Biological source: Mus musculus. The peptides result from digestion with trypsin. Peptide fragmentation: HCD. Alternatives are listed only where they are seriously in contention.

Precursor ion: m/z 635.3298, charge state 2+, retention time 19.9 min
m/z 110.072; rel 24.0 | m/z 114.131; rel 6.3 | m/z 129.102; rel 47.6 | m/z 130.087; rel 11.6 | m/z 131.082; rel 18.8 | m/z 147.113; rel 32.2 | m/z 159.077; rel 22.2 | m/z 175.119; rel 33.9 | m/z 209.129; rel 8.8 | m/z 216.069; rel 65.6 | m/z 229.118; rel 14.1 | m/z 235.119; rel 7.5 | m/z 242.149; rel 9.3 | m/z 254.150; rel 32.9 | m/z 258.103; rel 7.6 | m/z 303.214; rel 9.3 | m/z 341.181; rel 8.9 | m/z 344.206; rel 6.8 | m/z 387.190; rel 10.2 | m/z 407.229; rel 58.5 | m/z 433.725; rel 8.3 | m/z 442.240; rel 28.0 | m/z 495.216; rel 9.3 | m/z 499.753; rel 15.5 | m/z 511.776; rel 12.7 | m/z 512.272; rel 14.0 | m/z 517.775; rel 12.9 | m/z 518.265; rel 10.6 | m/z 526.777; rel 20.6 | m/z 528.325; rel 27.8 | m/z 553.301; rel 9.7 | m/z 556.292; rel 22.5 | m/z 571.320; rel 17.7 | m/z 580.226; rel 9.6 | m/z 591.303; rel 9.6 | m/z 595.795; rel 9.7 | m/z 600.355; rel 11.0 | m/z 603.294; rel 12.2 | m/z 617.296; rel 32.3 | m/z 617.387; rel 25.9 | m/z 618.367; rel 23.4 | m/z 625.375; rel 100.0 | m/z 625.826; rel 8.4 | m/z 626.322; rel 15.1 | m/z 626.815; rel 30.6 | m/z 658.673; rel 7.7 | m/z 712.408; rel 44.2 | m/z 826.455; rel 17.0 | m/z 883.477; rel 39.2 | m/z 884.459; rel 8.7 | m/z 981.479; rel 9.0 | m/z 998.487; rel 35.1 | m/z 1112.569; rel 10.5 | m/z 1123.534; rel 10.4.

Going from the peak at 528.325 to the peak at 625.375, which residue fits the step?
It works out to 97.050, which fits proline (P) (residue mass 97.053).

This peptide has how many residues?
The peptide is 12 residues long.

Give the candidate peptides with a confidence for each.
GTLDGNSPPQRK
Reliability: secure

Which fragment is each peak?
y1-H2O (129.102), y1-NH3 (130.087), a2 (131.082), y1 (147.113), b2 (159.077), int LD (229.118), b3-H2O (254.150), y2 (303.214), b4 (387.190), y8-NH3^2 (433.725), y8^2 (442.240), y9^2 (499.753), y4 (528.325), y10^2 (556.292), y5 (625.375), parent-H2O^2 (626.322), parent-NH3^2 (626.815), y6 (712.408), y7 (826.455), y8 (883.477), y9-NH3 (981.479), y9 (998.487), b11 (1123.534)

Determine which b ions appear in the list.
b2, b4 and b11.

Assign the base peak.
Peak at m/z 625.375, assigned y5: the last 5 residues (PPQRK), charge 1+.

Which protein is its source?
Hephaestin (Heph, Q9Z0Z4), residues 209 to 220.

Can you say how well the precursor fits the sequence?
The theoretical value, m/z 635.3309, yields a relative error of -1.8 ppm.